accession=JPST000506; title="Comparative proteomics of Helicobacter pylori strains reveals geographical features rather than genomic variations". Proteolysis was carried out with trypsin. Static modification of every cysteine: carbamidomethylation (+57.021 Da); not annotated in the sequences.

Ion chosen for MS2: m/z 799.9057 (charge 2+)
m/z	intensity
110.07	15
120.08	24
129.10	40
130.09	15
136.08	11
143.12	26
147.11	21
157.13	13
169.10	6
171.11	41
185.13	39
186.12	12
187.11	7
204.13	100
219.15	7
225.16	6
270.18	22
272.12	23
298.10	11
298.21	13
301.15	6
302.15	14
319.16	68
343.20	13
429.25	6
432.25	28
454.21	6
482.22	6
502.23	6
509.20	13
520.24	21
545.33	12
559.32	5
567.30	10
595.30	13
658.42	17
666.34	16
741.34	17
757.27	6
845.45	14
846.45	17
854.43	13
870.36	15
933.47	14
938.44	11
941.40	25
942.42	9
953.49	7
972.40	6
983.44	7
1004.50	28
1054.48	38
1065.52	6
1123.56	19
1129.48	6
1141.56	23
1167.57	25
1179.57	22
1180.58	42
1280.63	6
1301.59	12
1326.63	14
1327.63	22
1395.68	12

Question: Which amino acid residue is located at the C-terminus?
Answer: K, lysine.

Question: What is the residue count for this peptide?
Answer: 14 residues in total.

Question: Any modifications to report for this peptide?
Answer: No, none.

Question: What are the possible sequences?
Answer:
1. IAICHACDLLIDGK: 99%

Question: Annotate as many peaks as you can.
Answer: y2+ (204.13) | y3+ (319.16) | y1-H2O+ (129.10) | b2+ (185.13) | b9+ (1054.48) | y4+ (432.25) | y9+ (1004.50) | b10+ (1167.57) | b8+ (941.40) | y10+ (1141.56) | y1+ (147.11) | y10-H2O+ (1123.56) | y6+ (658.42) | b6+ (666.34) | y1-NH3+ (130.09) | H immonium (110.07) | y8+ (933.47) | a2+ (157.13) | b5+ (595.30) | b3+ (298.21) | y2-H2O+ (186.12) | b12+ (1395.68) | y11+ (1301.59) | y5+ (545.33) | int(CH) (298.10) | a5+ (567.30) | y2-NH3+ (187.11) | y3-H2O+ (301.15) | int(CDLL) (502.23) | int(AICH) (482.22) | b11+ (1280.63)